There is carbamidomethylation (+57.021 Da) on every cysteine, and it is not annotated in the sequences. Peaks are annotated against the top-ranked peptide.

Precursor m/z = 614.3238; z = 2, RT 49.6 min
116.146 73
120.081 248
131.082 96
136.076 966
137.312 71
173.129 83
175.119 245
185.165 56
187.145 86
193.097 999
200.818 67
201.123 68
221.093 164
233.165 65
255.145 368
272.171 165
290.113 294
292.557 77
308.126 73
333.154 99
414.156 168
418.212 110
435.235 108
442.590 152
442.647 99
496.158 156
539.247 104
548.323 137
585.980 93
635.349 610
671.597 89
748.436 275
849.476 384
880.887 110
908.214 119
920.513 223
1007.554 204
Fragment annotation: 136.076 Imm-Y, 173.129 internal-LS-CO, 175.119 y1, 193.097 a2, 201.123 internal-LS, 221.093 b2, 255.145 y2-NH3, 272.171 y2, 290.113 b3-H2O, 308.126 b3, 418.212 y3-NH3, 435.235 y3, 548.323 y4, 635.349 y5, 748.436 y6, 849.476 y7, 920.513 y8, 1007.554 y9
Likeliest peptide: GYSATLSLYPR (99%)
Mods: none
Formula: C56H86N14O17
Calculated mass: 1226.6295 Da
Cleavages seen: 9 of 10
From protein: Lipoprotein (HMPREF9195_01400, A0AA87NU38)

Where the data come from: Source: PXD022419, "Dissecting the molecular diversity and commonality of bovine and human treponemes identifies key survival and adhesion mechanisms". Protein digestion was performed with trypsin. Mass spectrometer used: Q Exactive.